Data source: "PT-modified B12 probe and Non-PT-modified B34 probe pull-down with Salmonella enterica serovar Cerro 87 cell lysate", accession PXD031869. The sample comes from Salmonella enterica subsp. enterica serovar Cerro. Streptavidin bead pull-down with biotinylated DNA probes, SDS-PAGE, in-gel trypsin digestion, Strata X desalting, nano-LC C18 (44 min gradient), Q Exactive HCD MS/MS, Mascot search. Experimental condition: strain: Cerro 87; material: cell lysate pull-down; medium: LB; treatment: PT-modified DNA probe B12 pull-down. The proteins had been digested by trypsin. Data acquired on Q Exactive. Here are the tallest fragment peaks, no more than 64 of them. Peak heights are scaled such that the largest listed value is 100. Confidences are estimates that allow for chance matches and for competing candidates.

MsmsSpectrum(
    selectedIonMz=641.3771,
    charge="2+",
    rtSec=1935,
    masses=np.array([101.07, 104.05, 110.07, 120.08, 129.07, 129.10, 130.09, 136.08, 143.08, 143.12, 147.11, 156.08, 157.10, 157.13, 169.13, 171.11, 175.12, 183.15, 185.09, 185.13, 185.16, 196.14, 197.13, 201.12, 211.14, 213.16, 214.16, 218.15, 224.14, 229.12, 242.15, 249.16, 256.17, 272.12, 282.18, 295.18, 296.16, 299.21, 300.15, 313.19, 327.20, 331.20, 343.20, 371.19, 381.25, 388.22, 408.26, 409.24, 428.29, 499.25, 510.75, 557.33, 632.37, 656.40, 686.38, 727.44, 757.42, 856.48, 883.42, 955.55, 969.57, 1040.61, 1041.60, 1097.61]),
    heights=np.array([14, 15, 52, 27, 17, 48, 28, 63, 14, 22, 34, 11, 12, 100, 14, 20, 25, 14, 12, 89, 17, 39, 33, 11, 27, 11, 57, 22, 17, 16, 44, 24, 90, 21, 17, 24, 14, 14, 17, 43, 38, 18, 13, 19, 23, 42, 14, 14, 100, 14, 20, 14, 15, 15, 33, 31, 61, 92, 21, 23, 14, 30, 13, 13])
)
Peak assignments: {"856.48": "y9", "757.42": "y8", "214.16": "a2", "129.10": "y1-H2O", "242.15": "b2", "313.19": "b3", "388.22": "y4", "147.11": "y1", "686.38": "y7", "1040.61": "y11", "130.09": "y1-NH3", "295.18": "b3-H2O", "371.19": "y4-NH3", "331.20": "y3", "224.14": "b2-H2O", "632.37": "parent-H2O 2+", "499.25": "y5-NH3", "101.07": "a1", "969.57": "y10", "408.26": "b4-H2O", "409.24": "b4-NH3", "296.16": "b3-NH3"}
Best hit: QIALVAGLQGPSK
Confidence: very high
Modifications: none
Explained intensity: 37%
Cleavages seen: 8 of 12
Protein match: DUF535 domain-containing protein (A6E75_10420, A0A2T9Q6I4)
Organism: Salmonella enterica
Residues the ladder does not order: Q1-I2, G7-Q9, P11-S12